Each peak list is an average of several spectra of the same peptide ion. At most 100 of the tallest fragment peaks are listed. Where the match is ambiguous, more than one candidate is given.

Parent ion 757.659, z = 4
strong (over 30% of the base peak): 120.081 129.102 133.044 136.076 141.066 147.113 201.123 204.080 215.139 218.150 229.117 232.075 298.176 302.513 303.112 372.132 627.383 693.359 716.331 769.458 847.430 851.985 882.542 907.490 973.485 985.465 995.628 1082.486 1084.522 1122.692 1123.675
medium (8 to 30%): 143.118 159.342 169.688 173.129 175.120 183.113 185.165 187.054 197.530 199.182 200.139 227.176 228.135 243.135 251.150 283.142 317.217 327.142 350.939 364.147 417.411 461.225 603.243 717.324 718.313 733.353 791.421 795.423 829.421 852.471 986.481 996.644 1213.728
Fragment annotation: y1 at 175.12; y5 at 627.38; y10 at 1122.69; y14++ at 795.42; y15++ at 851.99; b2 at 251.15; b6 at 693.36; b8 at 985.47; b9 at 1084.52; y16-NH3++ at 907.49; int AEY at 364.15; imm Y at 136.08; b8 M+1 at 986.48
Top hit: LHELAEYEVIQLNDTHPTIAIPELLR (fairly confident)
PTMs: none
Monoisotopic mass: 3026.6077 Da
Order not shown by the fragments: L1-H2, E3-E6, Y7-E8, I10-Q11, N13-H16, P17-I21, P22-L25

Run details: Sample from Escherichia coli. Fragmentation technique: HCD.